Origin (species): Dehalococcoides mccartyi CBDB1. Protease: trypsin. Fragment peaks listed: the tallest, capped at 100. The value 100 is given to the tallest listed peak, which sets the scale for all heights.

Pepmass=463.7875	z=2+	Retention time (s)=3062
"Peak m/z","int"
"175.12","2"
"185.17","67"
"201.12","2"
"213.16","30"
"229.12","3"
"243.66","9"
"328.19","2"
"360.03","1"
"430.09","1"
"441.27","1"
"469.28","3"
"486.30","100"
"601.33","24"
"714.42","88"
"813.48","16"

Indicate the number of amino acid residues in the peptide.
8 residues long.

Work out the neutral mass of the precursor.
Neutral mass: 925.560 Da; formula: (m/z − 1.00728) × 2.

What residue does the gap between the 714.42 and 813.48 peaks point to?
Taking the difference yields 99.06, in agreement with valine (V), residue mass 99.07.

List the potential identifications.
IVIDPITR (0.99)

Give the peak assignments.
175.12: y1, 185.17: a2, 201.12: internal ID-CO, 213.16: b2, 229.12: internal ID, 243.66: y4++, 328.19: internal VID, 441.27: b4, 469.28: y4-NH3, 486.30: y4, 601.33: y5, 714.42: y6, 813.48: y7

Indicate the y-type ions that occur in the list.
y1, y4, y5, y6 and y7.

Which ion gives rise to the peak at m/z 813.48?
The signal at m/z 813.48 is annotated y7: the last 7 residues (VIDPITR), charge 1+.